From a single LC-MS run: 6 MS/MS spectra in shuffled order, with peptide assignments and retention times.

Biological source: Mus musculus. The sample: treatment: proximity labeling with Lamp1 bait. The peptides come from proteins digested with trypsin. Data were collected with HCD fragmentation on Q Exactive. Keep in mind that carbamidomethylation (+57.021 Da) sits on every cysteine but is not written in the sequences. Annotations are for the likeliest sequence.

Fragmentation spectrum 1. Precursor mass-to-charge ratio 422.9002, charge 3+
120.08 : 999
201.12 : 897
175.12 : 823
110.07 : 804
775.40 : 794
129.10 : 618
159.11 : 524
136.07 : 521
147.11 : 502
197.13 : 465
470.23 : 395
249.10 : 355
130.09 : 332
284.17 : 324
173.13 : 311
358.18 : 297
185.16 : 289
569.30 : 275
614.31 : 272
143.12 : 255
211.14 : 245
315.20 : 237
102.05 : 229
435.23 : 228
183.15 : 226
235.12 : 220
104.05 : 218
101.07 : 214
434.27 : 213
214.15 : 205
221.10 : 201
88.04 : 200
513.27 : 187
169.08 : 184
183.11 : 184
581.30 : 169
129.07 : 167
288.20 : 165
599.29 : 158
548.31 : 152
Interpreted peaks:
147.11: y1 +K
284.17: y2 +H
470.23: y4 +GE
569.30: y5 +V
513.27: y9++
129.10: y1-H2O
130.09: y1-NH3
434.27: b4-H2O
581.30: b5-H2O
101.07: a1
214.15: a2
358.18: PLM[Oxidation] internal
102.05: immonium E
104.05: immonium M
110.07: immonium H
Rank 1: QLPLM[Oxidation]VVGEHK (confident, 99%)
Recorded at 76.4 min

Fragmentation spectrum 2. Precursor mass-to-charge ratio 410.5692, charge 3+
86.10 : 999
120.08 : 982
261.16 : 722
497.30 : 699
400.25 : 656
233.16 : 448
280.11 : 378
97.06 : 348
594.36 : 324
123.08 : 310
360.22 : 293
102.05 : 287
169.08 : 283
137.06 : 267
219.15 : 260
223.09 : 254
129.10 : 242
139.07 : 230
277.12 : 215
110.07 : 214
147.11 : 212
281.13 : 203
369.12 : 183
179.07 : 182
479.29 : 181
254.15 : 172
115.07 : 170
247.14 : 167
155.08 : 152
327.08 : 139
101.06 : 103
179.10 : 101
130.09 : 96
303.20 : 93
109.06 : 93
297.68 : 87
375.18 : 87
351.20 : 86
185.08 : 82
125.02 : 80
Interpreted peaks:
147.11: y1 +K
303.20: y3 +GV
400.25: y4 +P
497.30: y5 +P
594.36: y6 +P
297.68: y6++
261.16: b2 +IF
360.22: b3 +V
129.10: y1-H2O
130.09: y1-NH3
233.16: a2
155.08: PG internal
219.15: FV-CO internal
247.14: FV internal
254.15: PGV internal
277.12: FE internal
86.10: immonium L/I
102.05: immonium E
120.08: immonium F
Rank 1: IFVFEPPPGVK (confident, 99%)
Recorded at 122.5 min

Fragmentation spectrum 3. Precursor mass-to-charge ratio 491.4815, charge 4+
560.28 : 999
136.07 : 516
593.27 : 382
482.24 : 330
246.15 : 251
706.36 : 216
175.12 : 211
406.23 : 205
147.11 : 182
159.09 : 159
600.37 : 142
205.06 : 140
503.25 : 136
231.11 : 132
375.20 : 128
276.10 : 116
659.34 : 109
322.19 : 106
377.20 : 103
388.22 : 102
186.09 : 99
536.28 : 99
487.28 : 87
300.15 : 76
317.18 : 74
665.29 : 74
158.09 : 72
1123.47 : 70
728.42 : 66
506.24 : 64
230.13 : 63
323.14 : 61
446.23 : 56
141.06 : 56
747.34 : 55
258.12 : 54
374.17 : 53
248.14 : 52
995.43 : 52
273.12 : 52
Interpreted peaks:
175.12: y1 +R
246.15: y2 +A
375.20: y3 +E
446.23: y4 +A
503.25: y5 +G
560.28: y6 +G
659.34: y7 +V
593.27: y17+++
186.09: b2 +NA
323.14: b3 +H
665.29: b7-H2O
995.43: b10-H2O
1123.47: b11-H2O
158.09: a2
273.12: SGQ internal
136.07: immonium Y
159.09: immonium W
Rank 1: NAHSATTWSGQYVGGAEAR (confident, 99%)
Recorded at 50.9 min

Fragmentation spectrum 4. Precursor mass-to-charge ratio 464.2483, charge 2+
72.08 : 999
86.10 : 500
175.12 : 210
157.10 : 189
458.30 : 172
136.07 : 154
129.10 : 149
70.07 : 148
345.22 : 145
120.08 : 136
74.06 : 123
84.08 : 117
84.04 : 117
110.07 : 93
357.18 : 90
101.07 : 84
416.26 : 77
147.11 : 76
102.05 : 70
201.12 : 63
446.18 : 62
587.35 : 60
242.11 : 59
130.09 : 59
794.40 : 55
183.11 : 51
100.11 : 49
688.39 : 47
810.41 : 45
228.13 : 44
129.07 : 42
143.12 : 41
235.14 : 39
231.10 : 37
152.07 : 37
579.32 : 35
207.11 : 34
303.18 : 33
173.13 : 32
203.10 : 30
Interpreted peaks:
175.12: y1 +R
201.12: b2 +SL
416.26: b4 +SK
579.32: b5 +Y
183.11: b2-H2O
173.13: a2
84.08: immonium K-NH3
86.10: immonium L/I
136.07: immonium Y
Rank 1: SLSKYSSR (fairly confident, 95%)
Recorded at 69.8 min

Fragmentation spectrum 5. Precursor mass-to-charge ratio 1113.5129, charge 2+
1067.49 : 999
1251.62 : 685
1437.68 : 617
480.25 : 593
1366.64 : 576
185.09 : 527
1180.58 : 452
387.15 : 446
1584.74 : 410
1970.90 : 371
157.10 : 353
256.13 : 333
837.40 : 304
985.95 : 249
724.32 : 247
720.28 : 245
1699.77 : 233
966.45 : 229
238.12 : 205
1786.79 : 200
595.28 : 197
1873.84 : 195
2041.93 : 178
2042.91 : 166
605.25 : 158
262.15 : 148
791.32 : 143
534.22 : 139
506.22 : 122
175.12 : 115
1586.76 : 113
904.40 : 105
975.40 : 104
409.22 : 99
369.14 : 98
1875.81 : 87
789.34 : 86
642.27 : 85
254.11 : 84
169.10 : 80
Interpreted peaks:
175.12: y1 +R
262.15: y2 +S
409.22: y3 +F
480.25: y4 +A
595.28: y5 +D
724.32: y6 +E
837.40: y7 +L
966.45: y8 +E
1067.49: y9 +T
1180.58: y10 +I
1251.62: y11 +A
1366.64: y12 +D
1437.68: y13 +A
1584.74: y14 +F
1699.77: y15 +D
1786.79: y16 +S
1873.84: y17 +S
1970.90: y18 +P
985.95: y18++
2041.93: y19 +A
185.09: b2 +SP
256.13: b3 +A
642.27: b7
789.34: b8 +F
975.40: b10 +AD
238.12: b3-H2O
157.10: a2
169.10: PA internal
387.15: PSSD internal
534.22: PSSDF internal
605.25: PSSDFA internal
Rank 1: SPAPSSDFADAITELEDAFSR (confident, 99%)
Recorded at 168.9 min

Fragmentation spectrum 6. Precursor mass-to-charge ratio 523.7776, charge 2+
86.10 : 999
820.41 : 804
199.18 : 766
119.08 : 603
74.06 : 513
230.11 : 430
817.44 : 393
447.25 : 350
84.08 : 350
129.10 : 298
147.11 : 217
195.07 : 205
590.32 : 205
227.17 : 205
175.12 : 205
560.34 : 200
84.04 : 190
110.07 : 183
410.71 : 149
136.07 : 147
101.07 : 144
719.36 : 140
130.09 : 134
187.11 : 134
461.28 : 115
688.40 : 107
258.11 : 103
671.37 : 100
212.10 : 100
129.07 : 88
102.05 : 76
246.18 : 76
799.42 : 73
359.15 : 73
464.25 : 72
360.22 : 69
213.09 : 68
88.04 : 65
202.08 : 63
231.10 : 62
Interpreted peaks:
147.11: y1 +K
246.18: y2 +V
360.22: y3 +N
447.25: y4 +S
560.34: y5 +I
688.40: y6 +Q
817.44: y7 +E
230.11: b2 +TQ
359.15: b3 +E
129.10: y1-H2O
130.09: y1-NH3
671.37: y6-NH3
464.25: y8-H2O++
212.10: b2-H2O
213.09: b2-NH3
74.06: a1
202.08: SN internal
258.11: QE internal
84.04: immonium E-H2O
84.08: immonium K-NH3
86.10: immonium L/I
101.07: immonium Q
102.05: immonium E
Rank 1: TQEQISNVK (confident, 99%)
Probable co-eluting peptide: LITEEASKR (2+, m/z 523.80): y1 175.12, b2 227.17, y4 461.28, y5 590.32, y6 719.36, y7 820.41
Recorded at 33.2 min